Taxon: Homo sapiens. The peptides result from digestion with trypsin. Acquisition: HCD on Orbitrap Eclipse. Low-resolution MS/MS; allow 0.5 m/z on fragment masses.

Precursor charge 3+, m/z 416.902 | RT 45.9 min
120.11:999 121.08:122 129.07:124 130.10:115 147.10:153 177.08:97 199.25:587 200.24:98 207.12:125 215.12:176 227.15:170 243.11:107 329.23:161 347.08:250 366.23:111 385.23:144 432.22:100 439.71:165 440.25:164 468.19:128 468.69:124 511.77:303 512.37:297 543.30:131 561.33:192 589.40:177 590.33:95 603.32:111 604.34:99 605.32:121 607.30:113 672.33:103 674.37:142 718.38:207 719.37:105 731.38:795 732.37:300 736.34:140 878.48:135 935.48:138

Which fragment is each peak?
y1 +K = 147.10 | y3 +RE = 432.22 | y4 +E = 561.33 | y5 +L = 674.37 | y6 +G = 731.38 | y6^2 = 366.23 | y7 +F = 878.48 | y7^2 = 439.71 | y8 +G = 935.48 | y8^2 = 468.19 | y9^2 +S = 511.77 | b2 +LL = 227.15 | y1-18 = 129.07 | a2 = 199.25 | F immonium = 120.11 | y6 iso1 = 732.37

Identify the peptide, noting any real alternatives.
LLSGFGLEREK
Confidence: 99%

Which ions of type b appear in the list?
b2.

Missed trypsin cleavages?
1; cleavage was missed after R9.

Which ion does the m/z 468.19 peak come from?
m/z: 468.19 | Ion: y8^2 | Description: the last 8 residues (GFGLEREK), charge 2+